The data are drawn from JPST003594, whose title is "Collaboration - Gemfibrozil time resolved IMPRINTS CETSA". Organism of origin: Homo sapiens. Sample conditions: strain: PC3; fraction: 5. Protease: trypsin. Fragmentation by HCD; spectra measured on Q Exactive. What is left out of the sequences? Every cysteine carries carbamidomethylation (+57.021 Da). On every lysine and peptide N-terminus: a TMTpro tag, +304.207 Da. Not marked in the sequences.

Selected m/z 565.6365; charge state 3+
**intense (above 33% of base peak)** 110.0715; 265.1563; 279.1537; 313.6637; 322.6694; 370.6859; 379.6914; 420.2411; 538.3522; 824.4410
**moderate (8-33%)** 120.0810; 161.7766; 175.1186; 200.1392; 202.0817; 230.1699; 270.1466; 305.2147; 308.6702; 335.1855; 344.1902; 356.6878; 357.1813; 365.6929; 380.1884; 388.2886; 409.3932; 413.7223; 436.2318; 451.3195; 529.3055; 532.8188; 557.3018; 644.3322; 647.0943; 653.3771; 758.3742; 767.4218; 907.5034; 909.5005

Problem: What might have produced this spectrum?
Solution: {"DHSNIGNDSK": 0.99}

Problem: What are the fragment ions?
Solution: 451.3195 [y1 +K] | 538.3522 [y2 +S] | 653.3771 [y3 +D] | 767.4218 [y4 +N] | 824.4410 [y5 +G] | 420.2411 [b1 +D] | 557.3018 [b2 +H] | 279.1537 [b2++] | 644.3322 [b3 +S] | 322.6694 [b3++] | 758.3742 [b4 +N] | 379.6914 [b4++] | 436.2318 [b5++ +I] | 270.1466 [b2-H2O++] | 313.6637 [b3-H2O++] | 370.6859 [b4-H2O++] | 529.3055 [a2] | 202.0817 [SN internal] | 110.0715 [H immonium] | 305.2147 [intact tag]